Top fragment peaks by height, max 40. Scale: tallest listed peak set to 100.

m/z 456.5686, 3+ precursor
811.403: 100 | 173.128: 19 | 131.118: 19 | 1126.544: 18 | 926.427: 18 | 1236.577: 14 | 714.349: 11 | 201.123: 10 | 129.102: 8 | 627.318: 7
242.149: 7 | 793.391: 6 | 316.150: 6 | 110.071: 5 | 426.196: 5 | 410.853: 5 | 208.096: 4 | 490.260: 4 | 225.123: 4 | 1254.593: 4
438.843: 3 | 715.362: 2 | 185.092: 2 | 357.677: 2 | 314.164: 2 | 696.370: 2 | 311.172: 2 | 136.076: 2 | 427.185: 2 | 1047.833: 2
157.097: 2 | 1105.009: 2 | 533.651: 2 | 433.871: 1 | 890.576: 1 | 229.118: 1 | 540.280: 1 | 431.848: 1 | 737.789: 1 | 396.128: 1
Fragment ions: y_4 490.260, y_5 627.318, y_5^2+ 314.164, y_6 714.349, y_6^2+ 357.677, y_7 811.403, y_8 926.427, y_10 1126.544, y_11 1254.593, b_2 242.149, y_3-18 316.150, y_7-18 793.391, b_2-17 225.123, b_3-18 311.172, internal PS-28 157.097, internal SL-28 173.128, internal PS 185.092, internal SL 201.123, internal LD 229.118, Imm-H 110.071, y_6 M+1 715.362
Ranked matches: {"LQSLDPSHRISD": 0.99}
Chemical formula: C57H94N18O21 | Precursor mass error: -0.1 ppm | Explained intensity: 75% | Backbone bonds with an ion: 7 of 11 | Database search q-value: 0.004 | Species: Mus musculus

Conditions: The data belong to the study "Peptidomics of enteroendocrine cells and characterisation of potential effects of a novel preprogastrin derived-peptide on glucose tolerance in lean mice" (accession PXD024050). The material is from Mus musculus. No protease digestion was performed before the peptides were measured. Instrument for these spectra: Q Exactive.